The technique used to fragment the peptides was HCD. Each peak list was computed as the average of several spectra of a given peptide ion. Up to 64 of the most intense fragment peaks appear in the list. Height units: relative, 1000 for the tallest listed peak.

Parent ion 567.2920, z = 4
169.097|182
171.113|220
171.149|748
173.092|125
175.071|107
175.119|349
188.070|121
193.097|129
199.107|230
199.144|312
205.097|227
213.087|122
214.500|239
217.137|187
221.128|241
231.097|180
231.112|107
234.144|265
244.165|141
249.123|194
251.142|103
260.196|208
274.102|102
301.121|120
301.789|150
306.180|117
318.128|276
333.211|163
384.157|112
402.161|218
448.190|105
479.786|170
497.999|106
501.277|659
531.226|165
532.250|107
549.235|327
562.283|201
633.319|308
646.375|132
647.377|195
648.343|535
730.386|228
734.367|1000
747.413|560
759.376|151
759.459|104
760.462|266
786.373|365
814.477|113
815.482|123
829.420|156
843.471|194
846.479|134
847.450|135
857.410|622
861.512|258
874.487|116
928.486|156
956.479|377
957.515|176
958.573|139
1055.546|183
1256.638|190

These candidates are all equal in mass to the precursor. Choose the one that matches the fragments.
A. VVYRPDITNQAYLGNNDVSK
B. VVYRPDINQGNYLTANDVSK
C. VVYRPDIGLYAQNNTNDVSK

Option: B; peptide: VVYRPDINQGNYLTANDVSK.

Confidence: near certain
Ions assigned: y2 at 234.144, y3 at 333.211, y5 at 562.283, y6 at 633.319, y7 at 734.367, y8 at 847.450, b2 at 199.144, b6 at 730.386, b7 at 843.471, b8 at 957.515, b11 at 1256.638, b4-NH3 at 501.277, b4-NH3²⁺ at 251.142, a2 at 171.149, a7 at 815.482, internal TAND at 402.161, internal YRPD at 532.250